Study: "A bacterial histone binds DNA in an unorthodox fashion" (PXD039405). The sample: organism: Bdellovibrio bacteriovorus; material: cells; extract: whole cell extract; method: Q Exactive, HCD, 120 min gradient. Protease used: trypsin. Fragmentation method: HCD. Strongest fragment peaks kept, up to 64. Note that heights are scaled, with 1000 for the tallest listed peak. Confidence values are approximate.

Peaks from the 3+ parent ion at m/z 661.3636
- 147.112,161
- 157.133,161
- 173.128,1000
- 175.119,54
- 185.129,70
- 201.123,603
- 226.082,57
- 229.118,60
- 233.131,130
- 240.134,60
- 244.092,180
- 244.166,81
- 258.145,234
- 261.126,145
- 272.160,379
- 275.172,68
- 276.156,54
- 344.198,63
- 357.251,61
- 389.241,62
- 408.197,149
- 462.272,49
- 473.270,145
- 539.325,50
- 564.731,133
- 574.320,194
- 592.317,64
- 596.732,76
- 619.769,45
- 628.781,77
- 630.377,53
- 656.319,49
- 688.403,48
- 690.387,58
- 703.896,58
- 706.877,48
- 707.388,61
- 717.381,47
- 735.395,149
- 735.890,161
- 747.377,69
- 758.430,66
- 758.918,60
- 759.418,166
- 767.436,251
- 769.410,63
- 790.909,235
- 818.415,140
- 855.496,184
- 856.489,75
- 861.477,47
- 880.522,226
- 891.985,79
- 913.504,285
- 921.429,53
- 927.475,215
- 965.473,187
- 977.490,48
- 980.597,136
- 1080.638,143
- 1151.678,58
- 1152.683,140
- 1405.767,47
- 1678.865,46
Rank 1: SIALQGNM(ox)ATVIHQLIEK
Reliability: near certain, 99%
Error: +1.2 ppm | Explained intensity: 49% | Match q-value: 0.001 | Protein: Urocanate hydratase (hutU, Q6MJM2) | Residues: 234-251 | Species: Bdellovibrio bacteriovorus | Observed mass: 1981.069 Da | Order not fixed by the main ion series: S1-I2, L4-Q5, N7-M8, T10-V11, Q14-L15
Matched peaks:
- 147.112: y1
- 157.133: int(IA-CO)
- 173.128: a2
- 185.129: int(IA)
- 201.123: b2
- 244.166: a3
- 258.145: y2-H2O
- 272.160: b3
- 276.156: y2
- 389.241: y3
- 630.377: y5
- 706.877: y12++
- 735.395: y13++
- 735.890: y13++ 13C
- 767.436: y6
- 790.909: y14-NH3++
- 880.522: y7
- 1080.638: y9
- 1151.678: y10